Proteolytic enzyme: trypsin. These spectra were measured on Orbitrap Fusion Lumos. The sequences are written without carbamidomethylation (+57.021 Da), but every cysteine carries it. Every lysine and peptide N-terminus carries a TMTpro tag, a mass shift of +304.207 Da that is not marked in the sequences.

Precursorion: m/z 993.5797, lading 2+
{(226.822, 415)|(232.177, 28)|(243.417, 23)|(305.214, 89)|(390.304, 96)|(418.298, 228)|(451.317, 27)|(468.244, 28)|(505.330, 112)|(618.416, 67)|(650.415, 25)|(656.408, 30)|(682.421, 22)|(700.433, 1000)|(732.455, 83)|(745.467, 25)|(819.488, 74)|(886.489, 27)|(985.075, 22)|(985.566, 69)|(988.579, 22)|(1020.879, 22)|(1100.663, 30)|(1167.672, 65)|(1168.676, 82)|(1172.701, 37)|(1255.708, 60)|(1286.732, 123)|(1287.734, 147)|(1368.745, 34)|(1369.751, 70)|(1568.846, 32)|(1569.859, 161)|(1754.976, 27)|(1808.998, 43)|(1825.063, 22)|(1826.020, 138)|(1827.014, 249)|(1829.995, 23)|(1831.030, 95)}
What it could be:
- ISINSPALADPTLITR 90%
Modified residues: only the fixed ones | Formula: C82[13C]7H153N21[15N]2O27 | Mass error: -1.7 ppm | Matched intensity: 59% | Backbone bonds with an ion: 7 of 15 | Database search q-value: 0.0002 | Neutral mass: 1985.145 Da
Fragment ions:
{(226.822, 415) (n/a)|(232.177, 28) (n/a)|(243.417, 23) (n/a)|(305.214, 89) (intact tag)|(390.304, 96) (a1)|(418.298, 228) (b1)|(451.317, 27) (n/a)|(468.244, 28) (internal PALAD)|(505.330, 112) (b2)|(618.416, 67) (b3)|(650.415, 25) (n/a)|(656.408, 30) (n/a)|(682.421, 22) (y6-H2O)|(700.433, 1000) (y6)|(732.455, 83) (b4)|(745.467, 25) (n/a)|(819.488, 74) (b5)|(886.489, 27) (y8)|(985.075, 22) (parent-NH3++)|(985.566, 69) (n/a)|(988.579, 22) (n/a)|(1020.879, 22) (n/a)|(1100.663, 30) (b8)|(1167.672, 65) (y11)|(1168.676, 82) (y11 isotope)|(1172.701, 37) (n/a)|(1255.708, 60) (n/a)|(1286.732, 123) (b10)|(1287.734, 147) (b10 isotope)|(1368.745, 34) (y13)|(1369.751, 70) (n/a)|(1568.846, 32) (y15)|(1569.859, 161) (n/a)|(1754.976, 27) (n/a)|(1808.998, 43) (n/a)|(1825.063, 22) (n/a)|(1826.020, 138) (n/a)|(1827.014, 249) (n/a)|(1829.995, 23) (n/a)|(1831.030, 95) (n/a)}